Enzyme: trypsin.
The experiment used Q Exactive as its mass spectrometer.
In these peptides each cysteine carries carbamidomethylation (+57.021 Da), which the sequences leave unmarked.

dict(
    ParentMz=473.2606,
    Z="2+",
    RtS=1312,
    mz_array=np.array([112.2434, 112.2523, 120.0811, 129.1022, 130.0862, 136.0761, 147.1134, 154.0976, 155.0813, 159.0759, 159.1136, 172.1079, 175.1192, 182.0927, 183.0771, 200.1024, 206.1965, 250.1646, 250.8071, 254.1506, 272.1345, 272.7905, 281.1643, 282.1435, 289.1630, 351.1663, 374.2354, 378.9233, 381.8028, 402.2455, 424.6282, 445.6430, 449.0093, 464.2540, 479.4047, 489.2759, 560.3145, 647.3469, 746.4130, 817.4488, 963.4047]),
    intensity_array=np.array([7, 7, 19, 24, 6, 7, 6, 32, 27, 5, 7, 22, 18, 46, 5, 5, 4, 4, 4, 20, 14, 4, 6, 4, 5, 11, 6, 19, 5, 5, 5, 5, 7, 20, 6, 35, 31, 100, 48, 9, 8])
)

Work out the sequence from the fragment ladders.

The neutral mass calculated from the precursor m/z 473.2606 and charge 2+ is 944.507 Da.

Stepping through the y ions from the C-terminus, beginning from water plus a proton (19.018):
y1 175.1192: +156.1014 = R
y2 289.1630: +114.0438 = N
y3 402.2455: +113.0825 = L/I
y4 489.2759: +87.0304 = S
y5 560.3145: +71.0386 = A
y6 647.3469: +87.0324 = S
y7 746.4130: +99.0661 = V
y8 817.4488: +71.0358 = A
Step from the last y ion to MH+: 128.07 = Q

The matching sequence is QAVSASLNR, which has a calculated mass of 944.504 Da. These steps cannot tell L from I.

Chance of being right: 0.99
Ions assigned: 159.0759: int SA, 172.1079: a2, 175.1192: y1, 182.0927: b2-H2O, 183.0771: b2-NH3, 200.1024: b2, 272.1345: y2-NH3, 281.1643: b3-H2O, 282.1435: b3-NH3, 289.1630: y2, 402.2455: y3, 464.2540: prec-H2O^2, 489.2759: y4, 560.3145: y5, 647.3469: y6, 746.4130: y7, 817.4488: y8